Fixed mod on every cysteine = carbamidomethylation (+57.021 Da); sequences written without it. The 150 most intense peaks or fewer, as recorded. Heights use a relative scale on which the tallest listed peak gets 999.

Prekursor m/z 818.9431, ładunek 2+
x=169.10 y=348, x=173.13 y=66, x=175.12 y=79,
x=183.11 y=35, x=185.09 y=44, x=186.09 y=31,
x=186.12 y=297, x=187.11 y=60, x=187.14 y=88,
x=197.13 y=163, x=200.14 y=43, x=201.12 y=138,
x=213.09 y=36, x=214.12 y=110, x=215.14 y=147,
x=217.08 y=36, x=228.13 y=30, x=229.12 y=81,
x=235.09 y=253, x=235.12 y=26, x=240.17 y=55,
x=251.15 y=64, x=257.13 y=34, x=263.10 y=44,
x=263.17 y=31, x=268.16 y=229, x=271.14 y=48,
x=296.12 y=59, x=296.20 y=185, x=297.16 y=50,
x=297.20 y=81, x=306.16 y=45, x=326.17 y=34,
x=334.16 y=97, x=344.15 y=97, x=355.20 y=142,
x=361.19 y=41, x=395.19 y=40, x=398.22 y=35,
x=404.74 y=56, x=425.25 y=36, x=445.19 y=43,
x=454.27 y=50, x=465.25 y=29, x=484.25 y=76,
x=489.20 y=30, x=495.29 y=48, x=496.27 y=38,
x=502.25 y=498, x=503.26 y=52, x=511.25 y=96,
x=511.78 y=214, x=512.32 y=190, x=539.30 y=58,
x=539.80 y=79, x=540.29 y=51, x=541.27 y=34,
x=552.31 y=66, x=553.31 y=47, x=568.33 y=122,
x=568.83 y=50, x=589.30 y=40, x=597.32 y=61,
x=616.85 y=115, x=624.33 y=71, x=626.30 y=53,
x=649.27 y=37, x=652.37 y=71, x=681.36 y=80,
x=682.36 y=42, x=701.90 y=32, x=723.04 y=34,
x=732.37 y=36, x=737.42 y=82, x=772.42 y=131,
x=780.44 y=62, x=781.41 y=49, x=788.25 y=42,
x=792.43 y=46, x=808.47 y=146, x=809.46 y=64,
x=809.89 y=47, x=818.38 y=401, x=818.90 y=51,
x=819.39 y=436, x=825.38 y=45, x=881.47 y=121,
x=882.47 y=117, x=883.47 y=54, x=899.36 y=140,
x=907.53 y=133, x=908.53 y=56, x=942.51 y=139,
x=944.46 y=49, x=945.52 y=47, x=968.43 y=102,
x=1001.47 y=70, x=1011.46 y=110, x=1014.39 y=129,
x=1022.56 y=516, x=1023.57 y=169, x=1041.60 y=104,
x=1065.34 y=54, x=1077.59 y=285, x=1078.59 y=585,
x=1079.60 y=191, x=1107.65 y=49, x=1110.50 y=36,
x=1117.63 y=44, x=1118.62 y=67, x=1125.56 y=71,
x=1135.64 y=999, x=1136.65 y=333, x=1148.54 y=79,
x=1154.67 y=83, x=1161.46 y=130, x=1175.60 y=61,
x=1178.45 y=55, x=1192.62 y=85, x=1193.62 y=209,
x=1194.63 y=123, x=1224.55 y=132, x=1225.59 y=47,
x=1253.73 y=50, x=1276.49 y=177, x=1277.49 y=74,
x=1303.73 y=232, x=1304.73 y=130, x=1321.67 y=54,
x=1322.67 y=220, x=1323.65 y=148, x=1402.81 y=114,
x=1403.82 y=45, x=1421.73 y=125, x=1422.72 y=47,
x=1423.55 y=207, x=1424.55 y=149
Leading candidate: KGVNLPGAAVDLPAVSE 99%
Modifications: none
Elemental formula: C72H121N19O24
Theoretical neutral mass: 1635.8832 Da
Bond coverage: 10 of 16
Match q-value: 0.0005
Observed mass: 1635.872 Da
Order not shown by the fragments: K1-G2, V3-L5, P6-A8, S16-E17
Matched peaks:
b2-NH3: 169.10
b2: 186.12
VS internal: 187.11
NL-CO internal: 200.14
DL-CO internal: 201.12
VN internal: 214.12
y2-H2O: 217.08
NL internal: 228.13
DL internal: 229.12
y2: 235.09
b3-NH3: 268.16
GVN internal: 271.14
PGAA internal: 297.16
DLP internal: 326.17
y3: 334.16
PAVS internal: 355.20
b9^2: 404.74
b10^2: 454.27
y5-H2O: 484.25
b5-NH3: 495.29
y5: 502.25
y5+i: 503.26
PGAAVD internal: 511.25
b11^2: 511.78
b5: 512.32
b12^2: 568.33
b12^2+i: 568.83
y6-H2O: 597.32
b13^2: 616.85
b14^2: 652.37
b15^2: 701.90
b8: 737.42
b9: 808.47
b10: 907.53
b10+i: 908.53
b11: 1022.56
b11+i: 1023.57
a12: 1107.65
b12-H2O: 1117.63
b12-NH3: 1118.62
y12: 1125.56
b12: 1135.64
b12+i: 1136.65
b14: 1303.73
b14+i: 1304.73
b15: 1402.81
b15+i: 1403.82

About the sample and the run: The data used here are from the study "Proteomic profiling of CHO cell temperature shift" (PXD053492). The sample was taken from Cricetulus griseus. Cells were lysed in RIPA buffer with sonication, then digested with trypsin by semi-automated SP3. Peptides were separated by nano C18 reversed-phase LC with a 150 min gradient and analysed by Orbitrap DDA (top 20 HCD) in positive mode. The sample: strain: CHO-K1 (monoclonal antibody producing); material: cells; medium: SFM-II; treatment: temperature shift to 31 °C. Protein cleavage by trypsin. MS/MS on Orbitrap Eclipse, fragmentation by HCD.